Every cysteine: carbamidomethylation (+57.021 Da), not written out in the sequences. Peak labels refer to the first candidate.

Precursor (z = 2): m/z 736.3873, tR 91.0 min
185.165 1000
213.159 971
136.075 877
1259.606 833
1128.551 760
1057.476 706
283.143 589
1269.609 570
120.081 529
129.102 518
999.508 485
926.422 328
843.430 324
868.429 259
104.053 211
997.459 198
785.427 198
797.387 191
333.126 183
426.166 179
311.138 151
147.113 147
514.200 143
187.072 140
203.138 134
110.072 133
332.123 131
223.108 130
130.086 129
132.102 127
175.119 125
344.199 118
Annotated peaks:
132.102 → y1 +L
203.138 → y2 +A
843.430 → y8
999.508 → y10 +GV
1128.551 → y11 +E
1259.606 → y12 +M
213.159 → b2 +VL
344.199 → b3 +M
785.427 → b7
1269.609 → b12
185.165 → a2
187.072 → internal EG
104.053 → immonium M
Suggested sequence: VLMEGVRPSNADAL
Estimated confidence: 90%
Next best: -
PTMs: none; Molecular formula: C62H106N18O21S; Theoretical neutral mass: 1470.7501 Da; Precursor mass error: +6.8 ppm; Intensity explained: 51%; Bond coverage: 7 of 13; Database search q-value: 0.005; Order not shown by the fragments: V1-L2, G5-V6, P8-D12

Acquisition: Peptides were generated by digestion with trypsin. Mass spectrometer used: Q Exactive Plus.